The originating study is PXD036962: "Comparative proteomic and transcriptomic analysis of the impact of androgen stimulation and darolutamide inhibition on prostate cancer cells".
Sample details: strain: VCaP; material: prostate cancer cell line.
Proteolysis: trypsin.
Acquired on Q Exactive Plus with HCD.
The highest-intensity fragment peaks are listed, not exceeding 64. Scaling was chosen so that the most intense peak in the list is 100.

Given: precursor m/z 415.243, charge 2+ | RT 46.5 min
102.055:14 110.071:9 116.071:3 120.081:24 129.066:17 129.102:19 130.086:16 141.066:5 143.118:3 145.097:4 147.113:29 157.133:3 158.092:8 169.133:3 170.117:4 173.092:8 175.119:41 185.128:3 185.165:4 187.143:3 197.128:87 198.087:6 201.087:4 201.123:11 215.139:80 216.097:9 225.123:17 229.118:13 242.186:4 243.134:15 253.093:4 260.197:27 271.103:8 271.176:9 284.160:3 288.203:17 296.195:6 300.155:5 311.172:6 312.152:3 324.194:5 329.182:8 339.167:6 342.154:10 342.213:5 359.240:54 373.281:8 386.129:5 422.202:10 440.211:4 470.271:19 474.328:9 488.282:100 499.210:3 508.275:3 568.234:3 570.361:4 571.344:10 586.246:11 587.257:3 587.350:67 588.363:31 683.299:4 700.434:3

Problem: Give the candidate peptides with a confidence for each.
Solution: {"ELVEALR": "99%"}

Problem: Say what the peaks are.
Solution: [(102.06, "a1+"), (157.13, "int(AL-CO)"), (158.09, "y1-NH3+"), (173.09, "int(EA-CO)"), (175.12, "y1+"), (185.13, "int(AL)"), (201.09, "int(EA)"), (201.12, "int(VE-CO)"), (215.14, "a2+"), (225.12, "b2-H2O+"), (229.12, "int(VE)"), (243.13, "b2+"), (271.18, "y2-NH3+"), (288.20, "y2+"), (300.16, "int(VEA)"), (324.19, "b3-H2O+"), (342.21, "y3-NH3+"), (359.24, "y3+"), (470.27, "y4-H2O+"), (488.28, "y4+"), (587.35, "y5+"), (700.43, "y6+")]

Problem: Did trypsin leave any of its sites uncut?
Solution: No.

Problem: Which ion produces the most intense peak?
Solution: Assignment for m/z 488.282: y4+, i.e. the last 4 residues (EALR), charge 1+.

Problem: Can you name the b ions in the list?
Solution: b2.